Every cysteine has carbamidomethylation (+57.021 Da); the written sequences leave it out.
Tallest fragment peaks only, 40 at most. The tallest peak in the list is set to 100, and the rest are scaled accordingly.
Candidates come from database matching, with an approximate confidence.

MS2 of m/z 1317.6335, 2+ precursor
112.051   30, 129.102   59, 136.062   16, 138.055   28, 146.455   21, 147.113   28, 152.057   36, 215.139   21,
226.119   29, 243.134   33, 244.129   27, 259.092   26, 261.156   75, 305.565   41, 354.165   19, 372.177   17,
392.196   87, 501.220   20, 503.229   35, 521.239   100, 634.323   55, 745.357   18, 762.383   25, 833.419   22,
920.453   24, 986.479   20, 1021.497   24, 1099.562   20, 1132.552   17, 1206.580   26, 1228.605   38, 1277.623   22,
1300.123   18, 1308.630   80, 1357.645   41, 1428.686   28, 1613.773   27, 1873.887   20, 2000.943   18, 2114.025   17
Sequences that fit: {"ELEEISERLEEAGGATSAQIEMNK": "confident, 99%"}
Theoretical neutral mass: 2633.2490 Da | Error: +1.3 ppm | Share of listed intensity explained: 80% | Backbone bonds with an ion: 17 of 23 | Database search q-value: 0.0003 | Neutral mass: 2633.252 Da
Ion assignments: y1 at 147.113; y2 at 261.156; y3 at 392.196; y4 at 521.239; y5 at 634.323; y6 at 762.383; y7 at 833.419; y8 at 920.453; y9 at 1021.497; y12 at 1206.580; y13 at 1277.623; b2 at 243.134; b3 at 372.177; b4 at 501.220; b8 at 986.479; b9 at 1099.562; b10 at 1228.605; b11 at 1357.645; b12 at 1428.686; b15 at 1613.773; b19 at 2000.943; b20 at 2114.025; y1-H2O at 129.102; y2-NH3 at 244.129; y4-H2O at 503.229; y6-NH3 at 745.357; b3-H2O at 354.165; a2 at 215.139; parent-H2O++ at 1308.630; int(EE) at 259.092

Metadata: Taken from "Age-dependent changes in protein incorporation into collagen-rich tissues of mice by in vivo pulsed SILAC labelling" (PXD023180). Organism: Mus musculus. Recorded for this sample: treatment: pulsed SILAC heavy lysine diet. Digestion enzyme: trypsin. Fragmentation technique: HCD.